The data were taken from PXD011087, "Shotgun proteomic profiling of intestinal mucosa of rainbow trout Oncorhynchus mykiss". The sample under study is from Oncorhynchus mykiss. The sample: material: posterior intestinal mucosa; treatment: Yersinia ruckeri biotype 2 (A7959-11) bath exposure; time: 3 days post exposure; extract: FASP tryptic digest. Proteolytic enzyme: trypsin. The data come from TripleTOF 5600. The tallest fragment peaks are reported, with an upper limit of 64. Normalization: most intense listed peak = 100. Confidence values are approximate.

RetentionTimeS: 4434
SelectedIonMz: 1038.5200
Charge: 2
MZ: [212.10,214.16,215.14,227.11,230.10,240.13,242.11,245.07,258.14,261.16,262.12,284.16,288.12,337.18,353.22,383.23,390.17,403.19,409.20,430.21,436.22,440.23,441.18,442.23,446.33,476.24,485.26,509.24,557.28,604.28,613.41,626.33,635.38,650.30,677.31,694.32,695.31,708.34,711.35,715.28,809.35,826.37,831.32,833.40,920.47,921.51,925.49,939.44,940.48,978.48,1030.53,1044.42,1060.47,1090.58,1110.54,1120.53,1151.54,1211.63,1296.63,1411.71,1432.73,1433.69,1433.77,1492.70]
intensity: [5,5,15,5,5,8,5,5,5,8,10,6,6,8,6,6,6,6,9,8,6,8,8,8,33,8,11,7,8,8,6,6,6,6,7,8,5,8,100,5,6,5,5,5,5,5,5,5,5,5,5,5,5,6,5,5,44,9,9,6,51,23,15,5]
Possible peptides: {"TIFNPAPAIPDLDPEFYR": 0.90}
PTMs: none
Monoisotopic mass: 2075.0364 Da
Error: -5.3 ppm
Bonds covered: 7 of 17
Peak identities:
* 212.10 = int. NP
* 215.14 = b2
* 261.16 = int. IF
* 262.12 = int. FN
* 353.22 = int. APAI
* 430.21 = int. FNPA
* 476.24 = b4
* 485.26 = y3
* 626.33 = b6-18
* 694.32 = y5-17
* 708.34 = y12-17(2+)
* 711.35 = y5
* 809.35 = y6-17
* 826.37 = y6
* 1151.54 = y9
* 1432.73 = y12